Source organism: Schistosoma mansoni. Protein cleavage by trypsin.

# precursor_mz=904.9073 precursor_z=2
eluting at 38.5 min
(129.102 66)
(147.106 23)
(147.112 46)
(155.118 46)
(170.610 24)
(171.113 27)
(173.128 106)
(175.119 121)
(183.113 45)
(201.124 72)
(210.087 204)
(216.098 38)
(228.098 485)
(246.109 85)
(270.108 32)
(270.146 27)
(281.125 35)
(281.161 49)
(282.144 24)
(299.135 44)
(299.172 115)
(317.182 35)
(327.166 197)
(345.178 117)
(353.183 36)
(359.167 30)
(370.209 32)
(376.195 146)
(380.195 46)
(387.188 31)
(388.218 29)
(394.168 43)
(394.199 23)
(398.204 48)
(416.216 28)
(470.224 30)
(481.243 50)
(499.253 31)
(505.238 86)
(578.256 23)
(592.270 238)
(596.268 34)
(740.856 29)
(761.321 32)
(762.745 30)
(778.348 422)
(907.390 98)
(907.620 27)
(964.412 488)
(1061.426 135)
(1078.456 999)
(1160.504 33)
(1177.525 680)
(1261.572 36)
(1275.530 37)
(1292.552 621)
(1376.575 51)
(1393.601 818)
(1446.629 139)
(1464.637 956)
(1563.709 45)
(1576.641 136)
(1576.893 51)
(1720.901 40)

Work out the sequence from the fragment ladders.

Precursor neutral mass is 1807.800 Da (m/z 904.9073, charge state 2+).

y series, C-terminal end first, starting from the mass of water plus a proton (19.018):
y1 175.119: +156.101 = R
y3 376.195: +201.076 = possibly N + S
y4 505.238: +129.043 = E
y5 592.270: +87.032 = S
y6 778.348: +186.078 = W
y7 907.390: +129.042 = E
y8 964.412: +57.022 = G
y9 1078.456: +114.044 = N
y10 1177.525: +99.069 = V
y11 1292.552: +115.027 = D
y12 1393.601: +101.049 = T
y13 1464.637: +71.036 = A
y14 1563.709: +99.072 = V
Remaining mass between the last y ion and MH+: 245.10 = possibly M + N

Take a proton (1.007) as the start and read the b series from the N-terminus:
b 246.109: +245.102 = possibly M + N
b 345.178: +99.069 = V
b 416.216: +71.038 = A

From these steps alone: [gap 245.102]VATDVNGEWSE[gap 201.076]R.

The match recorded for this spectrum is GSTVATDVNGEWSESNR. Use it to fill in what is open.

245.102 = GST (calculated 245.101)
201.076 = SN (calculated 201.075)
Peptide mass: 1807.797 Da (calculated).

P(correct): 99%
Assigned peaks:
internal-VA: 171.11
internal-TV-CO: 173.13
y1: 175.12
internal-TV-H2O: 183.11
internal-TV: 201.12
b3-H2O: 228.10
b3: 246.11
a4: 317.18
b4-H2O: 327.17
b4: 345.18
y3-NH3: 359.17
y3: 376.20
internal-VATD: 387.19
a5: 388.22
b5-H2O: 398.20
b5: 416.22
b6-H2O: 499.25
y4: 505.24
y5: 592.27
y6-NH3: 761.32
y6: 778.35
y7: 907.39
y8: 964.41
y9-NH3: 1061.43
y9: 1078.46
y10-NH3: 1160.50
y10: 1177.53
y11-NH3: 1275.53
y11: 1292.55
y12-NH3: 1376.58
y12: 1393.60
y13-H2O: 1446.63
y13: 1464.64
y14: 1563.71